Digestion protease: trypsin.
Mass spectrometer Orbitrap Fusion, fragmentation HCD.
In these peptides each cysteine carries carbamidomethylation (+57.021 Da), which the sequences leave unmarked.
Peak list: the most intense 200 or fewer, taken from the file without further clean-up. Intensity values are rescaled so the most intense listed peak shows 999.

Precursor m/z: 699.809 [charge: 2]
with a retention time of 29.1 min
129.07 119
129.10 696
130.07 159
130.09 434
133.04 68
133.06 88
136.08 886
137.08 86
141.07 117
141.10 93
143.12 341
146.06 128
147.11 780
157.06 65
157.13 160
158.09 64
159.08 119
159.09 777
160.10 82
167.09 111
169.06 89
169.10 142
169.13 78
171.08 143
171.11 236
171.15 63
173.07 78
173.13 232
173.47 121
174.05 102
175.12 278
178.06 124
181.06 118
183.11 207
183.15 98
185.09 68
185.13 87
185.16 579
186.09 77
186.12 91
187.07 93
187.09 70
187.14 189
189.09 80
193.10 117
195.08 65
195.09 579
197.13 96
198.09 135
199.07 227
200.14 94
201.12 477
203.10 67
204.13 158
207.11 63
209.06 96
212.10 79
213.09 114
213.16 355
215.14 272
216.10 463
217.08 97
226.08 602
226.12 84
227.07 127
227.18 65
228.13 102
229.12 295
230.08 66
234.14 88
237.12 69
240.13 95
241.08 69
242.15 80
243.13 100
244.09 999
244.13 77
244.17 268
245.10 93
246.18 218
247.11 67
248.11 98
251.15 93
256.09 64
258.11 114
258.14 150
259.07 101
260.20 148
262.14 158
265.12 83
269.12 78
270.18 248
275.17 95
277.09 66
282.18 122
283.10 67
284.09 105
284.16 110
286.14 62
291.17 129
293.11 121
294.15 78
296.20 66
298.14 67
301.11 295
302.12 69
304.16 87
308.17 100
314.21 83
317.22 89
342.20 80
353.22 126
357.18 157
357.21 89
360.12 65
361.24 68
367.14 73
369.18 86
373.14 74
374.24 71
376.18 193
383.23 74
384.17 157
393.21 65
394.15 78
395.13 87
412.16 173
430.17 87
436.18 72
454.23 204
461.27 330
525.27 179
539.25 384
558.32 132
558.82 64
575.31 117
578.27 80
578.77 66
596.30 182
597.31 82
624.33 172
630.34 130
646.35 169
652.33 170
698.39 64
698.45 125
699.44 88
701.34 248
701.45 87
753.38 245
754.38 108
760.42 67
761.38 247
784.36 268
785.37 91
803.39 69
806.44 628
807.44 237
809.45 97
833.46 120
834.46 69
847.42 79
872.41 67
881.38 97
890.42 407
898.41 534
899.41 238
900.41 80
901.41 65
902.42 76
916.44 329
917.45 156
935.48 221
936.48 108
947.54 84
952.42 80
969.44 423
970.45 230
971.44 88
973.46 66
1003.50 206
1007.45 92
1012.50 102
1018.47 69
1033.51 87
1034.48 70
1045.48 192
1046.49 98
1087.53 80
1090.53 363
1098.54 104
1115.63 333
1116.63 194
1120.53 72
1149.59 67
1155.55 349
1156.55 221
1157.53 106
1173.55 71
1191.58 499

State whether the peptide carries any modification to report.
The answer is no.

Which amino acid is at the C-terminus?
That is lysine (K).

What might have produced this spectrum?
ENWANCYSQVK, probability 99%

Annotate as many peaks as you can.
129.10 y1-H2O
130.09 y1-NH3
133.04 immonium C(cam)
136.08 immonium Y
137.08 immonium Y isotope
147.11 y1
159.09 immonium W
160.10 immonium W isotope
216.10 a2
226.08 b2-H2O
227.07 b2-NH3
244.09 b2
245.10 b2 isotope
246.18 y2
304.16 y5-NH3 2+
357.21 y3-NH3
374.24 y3
412.16 b3-H2O
430.17 b3
461.27 y4
578.27 y9 2+
578.77 y9 2+ isotope
624.33 y5
784.36 y6
785.37 y6 isotope
881.38 y7-NH3
898.41 y7
899.41 y7 isotope
900.41 y7 2nd isotope
901.41 y7 3rd isotope
952.42 y8-NH3
969.44 y8
970.45 y8 isotope
Probably mixed in: NEGYEPIAAYSGK, charge 2, m/z 699.83; its peaks: y2 204.13, y3 291.17, b3 301.11, y4 454.23, y5 525.27, y6 596.30, y8 806.44, y9 935.48, y10 1098.54